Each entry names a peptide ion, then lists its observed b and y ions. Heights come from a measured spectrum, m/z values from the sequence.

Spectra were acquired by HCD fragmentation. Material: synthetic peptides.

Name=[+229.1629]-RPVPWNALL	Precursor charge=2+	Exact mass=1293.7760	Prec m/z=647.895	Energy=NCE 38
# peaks
132.102  30 = y1;
245.186  80 = y2;
340.226  50 = b4++;
386.271  80 = b1;
433.266  100 = b5++;
483.324  10 = b2;
490.287  1000 = b6++;
525.806  740 = b7++;
582.348  220 = b8++;
713.398  20 = y6;
865.525  50 = b5;
979.568  90 = b6;
1050.605  120 = b7;
1163.689  10 = b8
//

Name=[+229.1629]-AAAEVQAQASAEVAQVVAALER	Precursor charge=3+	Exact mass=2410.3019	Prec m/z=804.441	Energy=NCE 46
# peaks
175.119  210 = y1;
301.207  70 = b1;
304.162  40 = y2;
372.244  110 = b2;
417.246  40 = y3;
443.282  200 = b3;
488.283  70 = y4;
559.320  80 = y5;
572.324  1000 = b4;
658.388  100 = y6;
671.393  410 = b5;
757.457  60 = y7;
799.451  250 = b6;
870.488  120 = b7;
885.515  60 = y8;
956.552  100 = y9;
998.547  40 = b8;
1055.621  50 = y10;
1069.584  10 = b9;
1184.663  30 = y11;
1255.700  20 = y12;
1342.733  20 = y13;
1413.770  10 = y14
//

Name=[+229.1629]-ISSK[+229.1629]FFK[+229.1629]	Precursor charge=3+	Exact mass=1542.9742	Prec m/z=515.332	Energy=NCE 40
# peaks
343.254  710 = b1;
376.276  680 = y1;
430.286  310 = b2;
437.792  230 = b4++;
511.326  220 = b5++;
514.339  100 = y4++;
517.318  120 = b3;
523.344  620 = y2;
557.855  220 = y5++;
584.860  140 = b6++;
601.371  1000 = y6++;
670.413  680 = y3;
874.576  50 = b4;
1114.703  30 = y5;
1201.734  130 = y6
//

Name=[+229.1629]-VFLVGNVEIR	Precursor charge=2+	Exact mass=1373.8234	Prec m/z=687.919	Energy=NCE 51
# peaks
175.119  1000 = y1;
288.203  570 = y2;
329.239  860 = b1;
417.246  70 = y3;
476.307  970 = b2;
516.314  30 = y4;
589.391  660 = b3;
630.357  20 = y5;
687.378  60 = y6;
688.460  150 = b4;
745.481  230 = b5;
786.447  40 = y7;
859.524  110 = b6;
899.531  30 = y8;
1046.599  20 = y9
//

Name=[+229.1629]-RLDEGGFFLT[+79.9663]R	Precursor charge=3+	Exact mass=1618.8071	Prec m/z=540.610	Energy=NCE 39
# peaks
175.119  200 = y1;
193.639  60 = b1++;
250.181  20 = b2++;
307.695  1000 = b3++;
372.216  100 = b4++;
386.271  20 = b1;
400.727  50 = b5++;
429.238  80 = b6++;
502.772  230 = b7++;
576.306  220 = b8++;
614.382  20 = b3;
632.848  40 = b9++;
857.468  40 = b6;
1004.536  60 = b7;
1151.605  20 = b8
//

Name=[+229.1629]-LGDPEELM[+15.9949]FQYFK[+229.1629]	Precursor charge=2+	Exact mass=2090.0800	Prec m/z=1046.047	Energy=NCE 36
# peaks
343.254  90 = b1;
376.276  140 = y1;
400.276  50 = b2;
515.303  1000 = b3;
523.344  130 = y2;
686.407  110 = y3;
741.398  60 = b5;
814.466  60 = y4;
870.441  100 = b6;
961.534  80 = y5;
983.525  80 = b7;
1576.792  30 = y10
//

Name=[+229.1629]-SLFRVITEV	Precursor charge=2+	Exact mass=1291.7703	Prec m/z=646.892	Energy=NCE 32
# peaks
118.086  20 = y1;
247.129  20 = y2;
317.202  70 = b1;
348.177  70 = y3;
358.719  20 = y6++;
367.232  130 = b4++;
416.766  60 = b5++;
430.286  60 = b2;
473.308  100 = b6++;
523.832  100 = b7++;
577.355  40 = b3;
588.353  1000 = b8++;
716.430  120 = y6;
733.456  10 = b4;
863.499  20 = y7;
945.608  20 = b6;
1046.656  10 = b7;
1175.699  10 = b8
//

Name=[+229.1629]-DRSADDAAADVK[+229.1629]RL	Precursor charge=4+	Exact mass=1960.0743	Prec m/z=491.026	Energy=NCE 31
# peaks
132.102  30 = y1;
251.153  40 = b2++;
294.669  30 = b3++;
345.197  100 = b1;
372.768  1000 = y4++;
387.701  360 = b5++;
445.214  390 = b6++;
465.800  70 = y6++;
480.733  20 = b7++;
501.319  100 = y7++;
516.251  80 = b8++;
536.837  290 = y8++;
539.635  160 = y13+++;
551.770  60 = b9++;
558.633  80 = b12+++;
594.351  310 = y9++;
609.283  960 = b10++;
651.864  60 = y10++;
687.383  30 = y11++;
730.899  40 = y12++
//

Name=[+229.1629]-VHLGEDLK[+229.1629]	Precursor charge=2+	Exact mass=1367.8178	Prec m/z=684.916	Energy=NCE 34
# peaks
329.239  800 = b1;
376.276  330 = y1;
466.298  750 = b2;
489.360  940 = y2;
520.801  580 = y7++;
579.382  460 = b3;
604.387  220 = y3;
636.403  30 = b4;
733.429  120 = y4;
765.446  130 = b5;
790.451  1000 = y5;
880.473  690 = b6;
903.535  610 = y6;
993.557  120 = b7;
1040.594  860 = y7
//

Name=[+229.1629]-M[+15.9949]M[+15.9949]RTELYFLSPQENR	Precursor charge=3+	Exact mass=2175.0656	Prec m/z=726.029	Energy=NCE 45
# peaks
175.119  850 = y1;
289.162  840 = y2;
322.162  130 = y5++;
377.206  70 = b1;
418.204  210 = y3;
546.263  230 = y4;
643.316  1000 = y5;
730.348  870 = y6;
826.923  100 = y13++;
843.432  580 = y7;
990.500  550 = y8;
1153.564  380 = y9;
1266.648  180 = y10;
1395.690  200 = y11;
1496.738  90 = y12
//

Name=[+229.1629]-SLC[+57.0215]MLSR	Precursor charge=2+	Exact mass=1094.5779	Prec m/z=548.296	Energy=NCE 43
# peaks
175.119  1000 = y1;
262.151  70 = y2;
317.202  170 = b1;
375.235  50 = y3;
430.286  250 = b2;
506.276  60 = y4;
590.317  620 = b3;
666.306  80 = y5;
721.357  280 = b4;
779.390  50 = y6;
834.442  50 = b5
//

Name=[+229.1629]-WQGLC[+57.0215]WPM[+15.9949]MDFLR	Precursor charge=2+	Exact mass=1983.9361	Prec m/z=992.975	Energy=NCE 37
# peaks
175.119  400 = y1;
288.203  44 = y2;
416.250  511 = b1;
435.271  1000 = y3;
544.308  422 = b2;
550.298  67 = y4;
601.330  311 = b3;
681.339  133 = y5;
714.414  444 = b4;
874.444  889 = b5;
925.427  89 = y7;
1060.524  667 = b6;
1111.506  22 = y8;
1271.537  44 = y9;
1304.612  22 = b8;
1441.642  44 = y11;
1550.679  22 = b10;
1569.701  44 = y12
//

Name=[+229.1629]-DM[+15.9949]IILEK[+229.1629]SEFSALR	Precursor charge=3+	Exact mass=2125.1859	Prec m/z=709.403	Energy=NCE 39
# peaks
175.119  1000 = y1;
288.203  80 = y2;
345.197  620 = b1;
359.240  90 = y3;
446.272  100 = y4;
492.233  120 = b2;
583.840  380 = y8++;
593.341  390 = y5;
605.317  160 = b3;
648.361  180 = y9++;
659.396  90 = b7++;
704.904  230 = y10++;
718.401  150 = b4;
722.383  80 = y6;
761.446  230 = y11++;
809.415  290 = y7;
817.988  220 = y12++;
831.485  100 = b5;
840.968  70 = b10++;
884.484  80 = b11++;
920.002  60 = b12++;
960.527  50 = b6;
976.544  50 = b13++;
1166.673  30 = y8;
1295.716  70 = y9;
1408.800  50 = y10
//